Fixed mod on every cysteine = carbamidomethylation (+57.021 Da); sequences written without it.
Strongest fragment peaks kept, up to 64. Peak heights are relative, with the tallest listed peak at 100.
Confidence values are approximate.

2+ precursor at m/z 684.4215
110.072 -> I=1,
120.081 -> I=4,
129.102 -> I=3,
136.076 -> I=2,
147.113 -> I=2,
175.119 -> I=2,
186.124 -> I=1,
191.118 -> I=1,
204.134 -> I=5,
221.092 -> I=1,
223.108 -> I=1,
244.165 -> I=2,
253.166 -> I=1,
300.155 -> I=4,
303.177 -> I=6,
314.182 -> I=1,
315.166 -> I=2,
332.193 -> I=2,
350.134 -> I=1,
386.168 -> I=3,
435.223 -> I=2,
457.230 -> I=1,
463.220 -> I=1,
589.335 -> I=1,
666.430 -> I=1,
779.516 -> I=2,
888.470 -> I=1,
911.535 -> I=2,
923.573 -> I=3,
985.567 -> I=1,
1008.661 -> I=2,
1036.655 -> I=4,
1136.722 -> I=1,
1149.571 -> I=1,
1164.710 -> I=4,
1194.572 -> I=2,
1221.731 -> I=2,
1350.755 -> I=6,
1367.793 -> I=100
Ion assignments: y1 147.113, y2 204.134, y3 332.193, y6 589.335, y10 985.567, b6 666.430, b7 779.516, b9 923.573, b10 1036.655, b11 1164.710, b12 1221.731, y1-H2O 129.102, y2-H2O 186.124, y3-H2O 314.182, y3-NH3 315.166, b2-NH3 253.166, a10 1008.661, a11 1136.722
Peptide call: LRLPSVLSGLQGK (prob. 0.99)
Calculated monoisotopic mass: 1366.8296 Da; Mass error: -0.9 ppm; Explained intensity: 21%; Bonds covered: 7 of 12; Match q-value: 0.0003; Measured neutral mass: 1366.828 Da

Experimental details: Source species: Arabidopsis thaliana. Recorded for this sample: strain: Col-0; material: root; treatment: biotin 150 µM, 1 h; extract: streptavidin pull-down of biotinylated proteins. Proteins were cut into peptides with trypsin. Recorded on Q Exactive HF. Fragment m/z values are singly charged equivalents where a charge could be assigned, and as recorded otherwise.